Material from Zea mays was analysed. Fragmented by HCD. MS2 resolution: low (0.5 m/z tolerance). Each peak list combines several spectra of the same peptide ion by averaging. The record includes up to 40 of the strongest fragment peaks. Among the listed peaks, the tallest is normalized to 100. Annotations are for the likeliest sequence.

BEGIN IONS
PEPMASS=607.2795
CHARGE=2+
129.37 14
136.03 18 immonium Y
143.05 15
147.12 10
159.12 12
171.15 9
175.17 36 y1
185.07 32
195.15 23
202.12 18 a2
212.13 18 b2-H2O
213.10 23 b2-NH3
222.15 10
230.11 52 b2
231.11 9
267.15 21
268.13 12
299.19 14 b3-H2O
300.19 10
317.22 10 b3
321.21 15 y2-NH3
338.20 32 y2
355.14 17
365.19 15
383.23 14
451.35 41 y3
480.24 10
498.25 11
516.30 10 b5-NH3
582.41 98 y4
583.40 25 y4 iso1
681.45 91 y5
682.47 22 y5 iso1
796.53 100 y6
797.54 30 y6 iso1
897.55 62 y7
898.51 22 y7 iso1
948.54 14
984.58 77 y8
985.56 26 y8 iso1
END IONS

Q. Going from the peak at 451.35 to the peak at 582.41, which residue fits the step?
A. Observed difference: 131.06. Matching residue: methionine (M). Residue mass: 131.04.

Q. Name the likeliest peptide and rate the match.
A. {"DNSTDVMLYR": "99%"}

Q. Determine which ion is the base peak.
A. m/z 796.53 is due to y6, that is, the last 6 residues (DVMLYR), charge 1+.

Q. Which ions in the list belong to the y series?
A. y1, y2, y3, y4, y5, y6, y7 and y8.

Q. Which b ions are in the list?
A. b2 and b3.

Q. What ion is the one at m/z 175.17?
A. The signal at m/z 175.17 is annotated y1: the last residue (R), charge 1+.